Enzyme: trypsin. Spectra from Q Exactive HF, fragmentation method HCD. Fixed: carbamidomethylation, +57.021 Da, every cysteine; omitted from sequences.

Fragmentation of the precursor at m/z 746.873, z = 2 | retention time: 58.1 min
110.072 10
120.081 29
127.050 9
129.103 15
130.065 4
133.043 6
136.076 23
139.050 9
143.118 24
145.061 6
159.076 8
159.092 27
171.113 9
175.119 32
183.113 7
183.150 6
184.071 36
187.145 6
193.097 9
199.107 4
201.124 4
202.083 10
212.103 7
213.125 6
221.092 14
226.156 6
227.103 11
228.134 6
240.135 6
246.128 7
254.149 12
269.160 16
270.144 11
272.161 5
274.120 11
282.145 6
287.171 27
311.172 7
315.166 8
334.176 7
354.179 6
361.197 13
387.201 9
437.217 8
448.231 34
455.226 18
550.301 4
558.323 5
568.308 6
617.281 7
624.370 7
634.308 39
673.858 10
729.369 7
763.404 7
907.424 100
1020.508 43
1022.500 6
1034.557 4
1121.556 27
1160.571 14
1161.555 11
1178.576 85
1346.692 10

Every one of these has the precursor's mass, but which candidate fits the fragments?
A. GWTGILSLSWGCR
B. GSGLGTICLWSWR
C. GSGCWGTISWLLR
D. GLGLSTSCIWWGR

(B)
How many b and y ions match? 1 for A, 11 for B, 3 for C and 3 for D.

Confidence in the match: 99%
Peaks accounted for: 127.050 [b2-H2O], 133.043 [Imm-C(cam)], 143.118 [internal GL-CO], 145.061 [b2], 159.076 [internal GT], 159.092 [Imm-W], 171.113 [internal GL], 175.119 [y1], 184.071 [b3-H2O], 202.083 [b3], 228.134 [internal GLG], 246.128 [internal IC-CO], 254.149 [internal LGT-H2O], 272.161 [internal LGT], 274.120 [internal IC], 287.171 [a4], 315.166 [b4], 354.179 [b5-H2O], 361.197 [y2], 387.201 [internal LWS], 448.231 [y3], 455.226 [b6-H2O], 568.308 [b7-H2O], 617.281 [y4-NH3], 634.308 [y4], 907.424 [y6], 1020.508 [y7], 1121.556 [y8], 1160.571 [y9-H2O], 1161.555 [y9-NH3], 1178.576 [y9]